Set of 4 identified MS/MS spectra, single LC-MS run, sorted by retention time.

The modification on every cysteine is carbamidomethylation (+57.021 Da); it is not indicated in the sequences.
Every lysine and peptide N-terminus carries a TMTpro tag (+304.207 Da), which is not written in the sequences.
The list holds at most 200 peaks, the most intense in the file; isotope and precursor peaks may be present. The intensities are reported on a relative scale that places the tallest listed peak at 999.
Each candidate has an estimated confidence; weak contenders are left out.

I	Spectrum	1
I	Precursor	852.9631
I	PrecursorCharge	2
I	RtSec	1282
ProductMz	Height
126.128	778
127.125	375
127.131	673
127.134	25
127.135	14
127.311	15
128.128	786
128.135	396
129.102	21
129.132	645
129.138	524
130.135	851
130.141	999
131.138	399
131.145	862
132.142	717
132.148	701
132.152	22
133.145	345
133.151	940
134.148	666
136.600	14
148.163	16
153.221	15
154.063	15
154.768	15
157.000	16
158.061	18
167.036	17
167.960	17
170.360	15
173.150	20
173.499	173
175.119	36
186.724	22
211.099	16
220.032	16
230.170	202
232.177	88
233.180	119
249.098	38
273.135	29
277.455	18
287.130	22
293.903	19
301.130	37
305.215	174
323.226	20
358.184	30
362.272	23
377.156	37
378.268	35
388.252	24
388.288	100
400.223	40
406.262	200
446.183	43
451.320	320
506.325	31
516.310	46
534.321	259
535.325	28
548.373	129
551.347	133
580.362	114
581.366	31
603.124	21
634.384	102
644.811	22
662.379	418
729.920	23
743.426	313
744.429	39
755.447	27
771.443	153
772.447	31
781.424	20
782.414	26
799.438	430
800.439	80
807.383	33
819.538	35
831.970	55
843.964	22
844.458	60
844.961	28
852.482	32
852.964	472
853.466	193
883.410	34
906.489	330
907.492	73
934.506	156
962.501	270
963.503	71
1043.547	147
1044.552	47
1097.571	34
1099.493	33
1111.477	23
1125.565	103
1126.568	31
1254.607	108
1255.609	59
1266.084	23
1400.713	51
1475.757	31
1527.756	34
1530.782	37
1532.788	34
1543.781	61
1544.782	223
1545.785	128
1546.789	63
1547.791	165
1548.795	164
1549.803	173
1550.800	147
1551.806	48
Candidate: TQQHYYEK 99%
PTMs: only the fixed ones
Identified fragments: reporter ion (130.141); reporter ion (133.151); reporter ion (131.145); reporter ion (130.135); reporter ion (128.128); reporter ion (126.128); reporter ion (132.142); reporter ion (132.148); reporter ion (127.131); reporter ion (134.148); reporter ion (129.132); reporter ion (129.138); parent^2 (852.964); b4 (799.438); b3 (662.379); reporter ion (131.138); reporter ion (128.135); reporter ion (127.125); reporter ion (133.145); y4 (906.489); y1 (451.320); y3 (743.426); b5 (962.501); b2 (534.321); b1 (406.262); parent^2 M+1 (853.466); intact tag (305.215); a5 (934.506); a4 (771.443); y5 (1043.547); y2 (580.362); b7 (1254.607); b6 (1125.565); a3 (634.384); b4 M+1 (800.439); y4 M+1 (907.492); b5 M+1 (963.503); parent-NH3^2 (844.458); b7 M+1 (1255.609); y5 M+1 (1044.552); b2-H2O (516.310); b4^2 (400.223); y3 M+1 (744.429); HY internal (301.130); a1 (378.268); a6 (1097.571); y2 M+1 (581.366); a4 M+1 (772.447); b6 M+1 (1126.568); a2 (506.325); HY-CO internal (273.135); b2 M+1 (535.325); parent-NH3^2 M+1 (844.961); b4-NH3 (782.414); reporter ion (127.134); parent-H2O^2 (843.964); reporter ion (132.152); b4-H2O (781.424); reporter ion (127.135)

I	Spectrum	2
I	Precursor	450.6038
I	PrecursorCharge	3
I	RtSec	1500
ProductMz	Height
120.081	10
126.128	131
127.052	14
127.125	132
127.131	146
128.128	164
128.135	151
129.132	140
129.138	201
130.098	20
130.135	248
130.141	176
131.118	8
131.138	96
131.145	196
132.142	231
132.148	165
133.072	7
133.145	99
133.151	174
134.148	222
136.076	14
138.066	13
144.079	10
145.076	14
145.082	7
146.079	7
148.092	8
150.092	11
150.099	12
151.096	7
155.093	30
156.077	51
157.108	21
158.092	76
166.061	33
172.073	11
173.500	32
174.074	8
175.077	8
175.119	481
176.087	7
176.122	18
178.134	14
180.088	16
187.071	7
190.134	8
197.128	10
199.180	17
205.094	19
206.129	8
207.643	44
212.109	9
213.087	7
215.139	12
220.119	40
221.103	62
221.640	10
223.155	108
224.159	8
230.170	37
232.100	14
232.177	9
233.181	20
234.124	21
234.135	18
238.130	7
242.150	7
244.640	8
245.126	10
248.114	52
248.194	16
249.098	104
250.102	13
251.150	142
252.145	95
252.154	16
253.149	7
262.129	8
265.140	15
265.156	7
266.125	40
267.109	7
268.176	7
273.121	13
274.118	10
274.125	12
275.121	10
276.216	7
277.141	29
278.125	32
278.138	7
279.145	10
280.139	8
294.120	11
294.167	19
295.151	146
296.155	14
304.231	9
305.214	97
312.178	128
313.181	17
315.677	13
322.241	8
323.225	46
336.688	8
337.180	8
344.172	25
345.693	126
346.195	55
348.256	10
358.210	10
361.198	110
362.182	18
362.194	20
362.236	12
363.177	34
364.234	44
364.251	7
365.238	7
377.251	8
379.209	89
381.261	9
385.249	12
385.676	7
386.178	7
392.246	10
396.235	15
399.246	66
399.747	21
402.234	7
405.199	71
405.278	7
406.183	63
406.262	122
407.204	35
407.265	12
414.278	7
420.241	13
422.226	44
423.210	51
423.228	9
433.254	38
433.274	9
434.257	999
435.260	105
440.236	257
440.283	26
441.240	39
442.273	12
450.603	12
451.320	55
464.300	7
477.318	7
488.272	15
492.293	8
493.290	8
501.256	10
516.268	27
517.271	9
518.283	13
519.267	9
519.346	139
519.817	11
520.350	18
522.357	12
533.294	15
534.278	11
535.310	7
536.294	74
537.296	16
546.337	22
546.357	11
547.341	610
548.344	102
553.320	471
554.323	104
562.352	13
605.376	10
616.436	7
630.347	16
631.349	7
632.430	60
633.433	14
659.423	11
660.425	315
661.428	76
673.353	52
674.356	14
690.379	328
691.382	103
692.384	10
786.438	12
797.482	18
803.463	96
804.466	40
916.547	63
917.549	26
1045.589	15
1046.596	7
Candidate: EIIHLQHR 99%
PTMs: only the fixed ones
Identified fragments: b1 (434.257); b2 (547.341); y1 (175.119); y4 (553.320); y5 (690.379); b3 (660.425); y3 (440.236); reporter ion (130.135); reporter ion (132.142); reporter ion (134.148); reporter ion (129.138); reporter ion (131.145); reporter ion (130.141); reporter ion (133.151); reporter ion (132.148); reporter ion (128.128); reporter ion (128.135); y2-NH3 (295.151); reporter ion (127.131); IH internal (251.150); reporter ion (129.132); a2 (519.346); reporter ion (127.125); reporter ion (126.128); y2 (312.178); y5^2 (345.693); a1 (406.262); IH-CO internal (223.155); b1 M+1 (435.260); y4 M+1 (554.323); y5 M+1 (691.382); b2 M+1 (548.344); reporter ion (133.145); intact tag (305.214); reporter ion (131.138); y6 (803.463); HLQ internal (379.209); y1-NH3 (158.092); b3 M+1 (661.428); y4-NH3 (536.294); b4^2 (399.246); y7 (916.547); a3 (632.430); y5^2 M+1 (346.195); y5-NH3 (673.353); y3-NH3 (423.210); IIH internal (364.234); y3-H2O (422.226); QH internal (266.125); y6 M+1 (804.466); y3 M+1 (441.240); HLQH internal (516.268); y7 M+1 (917.549); b4^2 M+1 (399.747); y1-H2O (157.108); y2-H2O (294.167); b4 (797.482); a2 M+1 (520.350); y1 M+1 (176.122); y2 M+1 (313.181); y4-NH3 M+1 (537.296); IH internal M+1 (252.154); y2-NH3 M+1 (296.155); a3 M+1 (633.433); y5-NH3 M+1 (674.356); a1 M+1 (407.265); parent^3 (450.603); y6-NH3 (786.438); b6^2 (519.817); y5 M+2 (692.384); HLQH internal M+1 (517.271); y3-NH3^2 (212.109); y3-H2O M+1 (423.228); IH-CO internal M+1 (224.159); IHLQ internal (492.293); y5-NH3^2 (337.180); IIHL internal (477.318); QH-CO internal (238.130); LQ internal (242.150); y4-H2O (535.310); y6^2 (402.234); IIH internal M+1 (365.238)

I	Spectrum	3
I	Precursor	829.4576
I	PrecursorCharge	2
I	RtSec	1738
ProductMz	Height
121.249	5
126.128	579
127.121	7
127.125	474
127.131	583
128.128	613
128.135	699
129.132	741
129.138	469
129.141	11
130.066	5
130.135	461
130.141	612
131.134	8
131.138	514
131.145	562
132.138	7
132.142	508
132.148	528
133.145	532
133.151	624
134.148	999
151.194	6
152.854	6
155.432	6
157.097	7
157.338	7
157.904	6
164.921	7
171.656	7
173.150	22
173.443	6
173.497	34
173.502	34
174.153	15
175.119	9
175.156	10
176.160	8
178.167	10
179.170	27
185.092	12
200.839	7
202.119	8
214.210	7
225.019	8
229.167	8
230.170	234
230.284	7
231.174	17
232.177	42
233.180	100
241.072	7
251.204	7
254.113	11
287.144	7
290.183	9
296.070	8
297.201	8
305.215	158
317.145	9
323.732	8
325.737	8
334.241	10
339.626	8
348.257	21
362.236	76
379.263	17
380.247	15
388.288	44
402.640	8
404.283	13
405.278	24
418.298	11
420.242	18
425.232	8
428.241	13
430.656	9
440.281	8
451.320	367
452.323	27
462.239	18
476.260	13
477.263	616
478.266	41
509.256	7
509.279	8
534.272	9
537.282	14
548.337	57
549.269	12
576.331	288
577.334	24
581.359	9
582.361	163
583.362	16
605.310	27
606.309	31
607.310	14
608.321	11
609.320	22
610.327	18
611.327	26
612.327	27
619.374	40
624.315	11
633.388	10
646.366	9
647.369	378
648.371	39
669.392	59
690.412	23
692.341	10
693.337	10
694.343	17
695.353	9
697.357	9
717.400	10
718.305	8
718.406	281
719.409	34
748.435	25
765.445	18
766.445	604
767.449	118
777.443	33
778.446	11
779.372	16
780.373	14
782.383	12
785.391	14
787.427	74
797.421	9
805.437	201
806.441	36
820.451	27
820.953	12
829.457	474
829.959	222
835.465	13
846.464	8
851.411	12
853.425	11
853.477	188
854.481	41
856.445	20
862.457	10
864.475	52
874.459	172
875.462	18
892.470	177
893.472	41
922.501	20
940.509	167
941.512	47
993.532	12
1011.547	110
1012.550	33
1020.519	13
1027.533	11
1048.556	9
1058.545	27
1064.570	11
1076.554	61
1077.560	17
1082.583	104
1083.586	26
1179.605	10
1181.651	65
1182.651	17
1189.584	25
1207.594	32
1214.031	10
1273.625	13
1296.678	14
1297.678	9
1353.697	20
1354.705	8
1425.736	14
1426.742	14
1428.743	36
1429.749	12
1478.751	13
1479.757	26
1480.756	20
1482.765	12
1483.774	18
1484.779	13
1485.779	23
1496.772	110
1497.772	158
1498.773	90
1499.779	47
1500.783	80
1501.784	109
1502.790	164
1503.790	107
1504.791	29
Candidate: GDVAASSPSMK 99%
PTMs: only the fixed ones
Identified fragments: reporter ion (134.148); reporter ion (129.132); reporter ion (128.135); reporter ion (133.151); b2 (477.263); reporter ion (128.128); reporter ion (130.141); y4 (766.445); reporter ion (127.131); reporter ion (126.128); reporter ion (131.145); reporter ion (133.145); reporter ion (132.148); reporter ion (131.138); reporter ion (132.142); reporter ion (127.125); parent^2 (829.457); reporter ion (129.138); reporter ion (130.135); b4 (647.369); y1 (451.320); b3 (576.331); b5 (718.406); parent^2 M+1 (829.959); b6 (805.437); y5 (853.477); b7 (892.470); b7-H2O (874.459); y6 (940.509); y2 (582.361); intact tag (305.215); y4 M+1 (767.449); y7 (1011.547); y8 (1082.583); b1 (362.236); b6-H2O (787.427); y9 (1181.651); b9 (1076.554); y3 (669.392); a3 (548.337); a7 (864.475); y6 M+1 (941.512); b2 M+1 (478.266); b7 M+1 (893.472); y5 M+1 (854.481); a4 (619.374); b4 M+1 (648.371); b6 M+1 (806.441); b5 M+1 (719.409); y7 M+1 (1012.550); a6 (777.443); b10 (1207.594); parent-H2O^2 (820.451); b9-H2O (1058.545); y1 M+1 (452.323); y8 M+1 (1083.586); y4-H2O (748.435); b10-H2O (1189.584); b3 M+1 (577.334); a5 (690.412); y6-H2O (922.501); b7-H2O M+1 (875.462); y9 M+1 (1182.651); b9 M+1 (1077.560); y2 M+1 (583.362); y10 (1296.678); y5-H2O (835.465); parent-H2O^2 M+1 (820.953); y7-H2O (993.532); SP internal (185.092); reporter ion (129.141); y8-H2O (1064.570); a6 M+1 (778.446); a1 (334.241); a10 (1179.605); a9 (1048.556); AASS internal (317.145); y10 M+1 (1297.678); reporter ion (131.134); reporter ion (132.138); reporter ion (127.121); SP-CO internal (157.097)

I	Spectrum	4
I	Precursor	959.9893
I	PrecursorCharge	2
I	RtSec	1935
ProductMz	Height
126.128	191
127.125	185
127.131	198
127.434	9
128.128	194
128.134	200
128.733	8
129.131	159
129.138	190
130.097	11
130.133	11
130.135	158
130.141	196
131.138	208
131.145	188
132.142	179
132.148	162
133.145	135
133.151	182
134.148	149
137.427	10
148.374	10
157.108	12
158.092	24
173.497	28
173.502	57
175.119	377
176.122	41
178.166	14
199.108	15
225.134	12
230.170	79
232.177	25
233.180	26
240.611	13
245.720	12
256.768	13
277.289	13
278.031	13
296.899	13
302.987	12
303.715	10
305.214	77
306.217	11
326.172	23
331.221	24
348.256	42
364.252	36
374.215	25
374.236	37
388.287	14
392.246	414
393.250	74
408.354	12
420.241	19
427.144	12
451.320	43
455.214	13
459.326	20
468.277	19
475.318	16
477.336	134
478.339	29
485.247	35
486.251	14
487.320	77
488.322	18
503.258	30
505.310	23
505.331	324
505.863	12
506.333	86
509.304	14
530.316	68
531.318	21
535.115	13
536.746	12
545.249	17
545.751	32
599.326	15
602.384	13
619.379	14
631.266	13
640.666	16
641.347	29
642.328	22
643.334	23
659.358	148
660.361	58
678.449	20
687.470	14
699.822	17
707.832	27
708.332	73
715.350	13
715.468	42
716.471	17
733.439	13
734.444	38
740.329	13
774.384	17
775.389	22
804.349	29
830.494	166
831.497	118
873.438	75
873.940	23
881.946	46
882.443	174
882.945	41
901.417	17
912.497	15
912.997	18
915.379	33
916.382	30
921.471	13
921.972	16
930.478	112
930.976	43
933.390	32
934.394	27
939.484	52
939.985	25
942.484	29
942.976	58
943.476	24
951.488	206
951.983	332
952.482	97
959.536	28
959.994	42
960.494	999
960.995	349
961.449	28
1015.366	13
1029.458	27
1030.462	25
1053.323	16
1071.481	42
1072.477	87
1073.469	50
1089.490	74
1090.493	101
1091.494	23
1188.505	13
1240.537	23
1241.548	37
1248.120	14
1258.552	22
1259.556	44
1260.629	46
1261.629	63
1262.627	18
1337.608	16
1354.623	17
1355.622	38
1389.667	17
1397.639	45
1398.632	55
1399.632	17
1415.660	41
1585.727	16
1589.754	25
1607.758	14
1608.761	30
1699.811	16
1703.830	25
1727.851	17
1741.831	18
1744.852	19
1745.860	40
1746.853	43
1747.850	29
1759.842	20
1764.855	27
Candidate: SIPLDEGEDEAQRR 99%
PTMs: only the fixed ones
Identified fragments: b1 (392.246); y1 (175.119); parent-NH3^2 M+1 (951.983); b2 (505.331); reporter ion (131.138); parent-NH3^2 (951.488); reporter ion (128.134); reporter ion (127.131); reporter ion (130.141); reporter ion (128.128); reporter ion (126.128); reporter ion (129.138); reporter ion (131.145); reporter ion (127.125); reporter ion (133.151); reporter ion (132.142); b5 (830.494); reporter ion (132.148); reporter ion (129.131); reporter ion (130.135); reporter ion (134.148); y5 (659.358); reporter ion (133.145); a2 (477.336); b5 M+1 (831.497); y9 M+1 (1090.493); parent-NH3^2 M+2 (952.482); b2 M+1 (506.333); b2-H2O (487.320); intact tag (305.214); y9 (1089.490); b1 M+1 (393.250); y4 (530.316); b9 M+1 (1261.629); y5 M+1 (660.361); y12-NH3 M+1 (1398.632); b9 (1260.629); y12-NH3 (1397.639); b4 (715.468); parent^2 (959.994); y9-H2O (1071.481); y1 M+1 (176.122); a1 (364.252); EAQR internal (485.247); y5-H2O (641.347); a2 M+1 (478.339); y12^2 (707.832); y2 (331.221); y1-NH3 (158.092); PLD internal (326.172); y9 M+2 (1091.494); y5-NH3 (642.328); y4 M+1 (531.318); b13 (1744.852); b9 M+2 (1262.627); b2-H2O M+1 (488.322); y12-NH3 M+2 (1399.632); b13-NH3 (1727.851); b4 M+1 (716.471); y6 (774.384); b10 (1389.667); y9^2 (545.249); EAQR internal M+1 (486.251); a4 (687.470); b3 (602.384); PLDE internal (455.214); y1-H2O (157.108); intact tag M+1 (306.217); reporter ion (130.133)

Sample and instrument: The origin of the sample is Rattus norvegicus. Recorded for this sample: material: whole brain. Protease for the digest: trypsin. MS instrument: Orbitrap Fusion | fragmentation: HCD.